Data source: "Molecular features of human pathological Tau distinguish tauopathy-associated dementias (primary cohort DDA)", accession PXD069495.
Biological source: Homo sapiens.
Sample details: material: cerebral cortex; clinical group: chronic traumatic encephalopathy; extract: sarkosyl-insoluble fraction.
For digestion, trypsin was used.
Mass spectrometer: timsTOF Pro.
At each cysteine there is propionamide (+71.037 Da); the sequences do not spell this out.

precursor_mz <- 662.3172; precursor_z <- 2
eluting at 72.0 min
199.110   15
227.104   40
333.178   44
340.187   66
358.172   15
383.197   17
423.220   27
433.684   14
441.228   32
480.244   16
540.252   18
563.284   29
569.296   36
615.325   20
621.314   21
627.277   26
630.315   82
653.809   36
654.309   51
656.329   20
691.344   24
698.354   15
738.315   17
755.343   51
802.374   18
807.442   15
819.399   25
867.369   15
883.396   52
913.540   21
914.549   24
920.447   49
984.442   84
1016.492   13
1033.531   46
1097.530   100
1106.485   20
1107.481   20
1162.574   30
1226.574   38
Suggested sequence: PELTQQM[Oxidation]FDAK
Posterior probability: 99%
Modified residues: oxidation on M7 | Explained intensity: 83% | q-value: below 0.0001 | Precursor neutral mass: 1322.620 Da | Order taken from the database: A10-K11
Peak annotations:
199.110   15 = a2
227.104   40 = b2
333.178   44 = y3
340.187   66 = b3
358.172   15 = internal TQQ
383.197   17 = unassigned
423.220   27 = b4-H2O
433.684   14 = y7-NH3²⁺
441.228   32 = b4
480.244   16 = y4
540.252   18 = unassigned
563.284   29 = y5-CH4SO
569.296   36 = b5
615.325   20 = unassigned
621.314   21 = unassigned
627.277   26 = y5
630.315   82 = precursor-CH4SO²⁺
653.809   36 = precursor-NH3²⁺
654.309   51 = precursor-NH3²⁺ M+1
656.329   20 = unassigned
691.344   24 = y6-CH4SO
698.354   15 = unassigned
738.315   17 = y6-NH3
755.343   51 = y6
802.374   18 = unassigned
807.442   15 = unassigned
819.399   25 = y7-CH4SO
867.369   15 = unassigned
883.396   52 = y7
913.540   21 = unassigned
914.549   24 = unassigned
920.447   49 = y8-CH4SO
984.442   84 = y8
1016.492   13 = unassigned
1033.531   46 = y9-CH4SO
1097.530   100 = y9
1106.485   20 = b9
1107.481   20 = b9 M+1
1162.574   30 = y10-CH4SO
1226.574   38 = y10